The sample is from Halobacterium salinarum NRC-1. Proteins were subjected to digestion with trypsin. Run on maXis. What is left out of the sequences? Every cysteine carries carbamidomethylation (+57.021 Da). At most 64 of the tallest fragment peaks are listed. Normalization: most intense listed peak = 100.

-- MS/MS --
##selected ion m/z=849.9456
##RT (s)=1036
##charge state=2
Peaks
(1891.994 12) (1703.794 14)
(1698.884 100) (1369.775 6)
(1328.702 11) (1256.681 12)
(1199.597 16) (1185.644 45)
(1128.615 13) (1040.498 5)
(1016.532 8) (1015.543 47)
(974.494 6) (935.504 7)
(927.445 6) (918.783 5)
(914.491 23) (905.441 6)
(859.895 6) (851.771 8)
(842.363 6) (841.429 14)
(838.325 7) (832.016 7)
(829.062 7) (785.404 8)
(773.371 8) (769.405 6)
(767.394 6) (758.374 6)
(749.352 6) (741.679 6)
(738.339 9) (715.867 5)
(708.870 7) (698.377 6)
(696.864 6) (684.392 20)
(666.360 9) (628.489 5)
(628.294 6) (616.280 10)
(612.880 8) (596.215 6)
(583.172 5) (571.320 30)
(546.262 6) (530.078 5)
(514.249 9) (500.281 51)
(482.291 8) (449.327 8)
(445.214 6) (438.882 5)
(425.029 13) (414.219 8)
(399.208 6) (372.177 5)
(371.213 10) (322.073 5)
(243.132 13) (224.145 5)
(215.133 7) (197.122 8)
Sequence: ELEAAGLTTELAPVER
Estimated confidence: 98%
Also possible: none
Mods: none
Calculated monoisotopic mass: 1697.8836 Da
Explained intensity: 54%
Cleavages seen: 10 of 15
From protein: Mrp-type sodium/proton antiporter system subunit (mrpE, Q9HRS2)
Position in protein: 136-151
Fragment ions:
b2: 243.132
b3: 372.177
y4: 500.281
b5: 514.249
y5: 571.320
y6: 684.392
b8-H2O: 767.394
b8: 785.404
precursor-NH3²⁺: 841.429
y8: 914.491
y9: 1015.543
y10: 1128.615
y11: 1185.644
b12: 1199.597
y12: 1256.681
precursor: 1698.884